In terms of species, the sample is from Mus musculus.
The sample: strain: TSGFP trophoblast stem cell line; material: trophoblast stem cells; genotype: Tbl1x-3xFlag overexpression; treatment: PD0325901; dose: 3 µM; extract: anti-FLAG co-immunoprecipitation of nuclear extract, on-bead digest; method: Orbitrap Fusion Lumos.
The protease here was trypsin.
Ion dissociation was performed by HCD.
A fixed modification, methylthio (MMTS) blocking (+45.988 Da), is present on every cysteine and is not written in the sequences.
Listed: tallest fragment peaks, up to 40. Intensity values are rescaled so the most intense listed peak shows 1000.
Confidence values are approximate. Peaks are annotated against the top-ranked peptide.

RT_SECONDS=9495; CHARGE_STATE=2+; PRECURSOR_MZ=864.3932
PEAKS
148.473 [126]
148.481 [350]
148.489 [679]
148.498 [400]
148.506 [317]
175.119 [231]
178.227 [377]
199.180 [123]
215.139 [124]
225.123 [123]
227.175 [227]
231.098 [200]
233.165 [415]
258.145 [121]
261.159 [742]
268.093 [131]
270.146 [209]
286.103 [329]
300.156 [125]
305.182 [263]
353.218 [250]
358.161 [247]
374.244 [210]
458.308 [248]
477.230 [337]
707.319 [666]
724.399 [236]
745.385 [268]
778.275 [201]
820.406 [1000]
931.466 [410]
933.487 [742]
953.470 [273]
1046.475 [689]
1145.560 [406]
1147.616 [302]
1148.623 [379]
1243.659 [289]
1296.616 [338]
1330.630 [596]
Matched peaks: 305.182: y3, 477.230: y5, 707.319: y7, 820.406: y8, 933.487: y9, 1147.616: y11, 1296.616: y12, 286.103: b3-NH3, 778.275: b7-NH3, 1148.623: y11 M+1
Proposed sequence: NSTECTLILTEGDSAK
Estimated probability: 90%
Monoisotopic mass: 1726.7754 Da | Explained intensity: 33% | Backbone bonds with an ion: 7 of 15 | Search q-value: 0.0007 | Protein match: DNA topoisomerase 2-alpha (Top2a, Q01320) | Organism: Mus musculus | Precursor neutral mass: 1726.772 Da
Looks chimeric with: ELGVGQVDWGDDLGLR (2+, m/z 864.93): 175.119: y1, 300.156: b3, 458.308: y4, 745.385: y7, 931.466: y8, 1145.560: y10, 1330.630: y12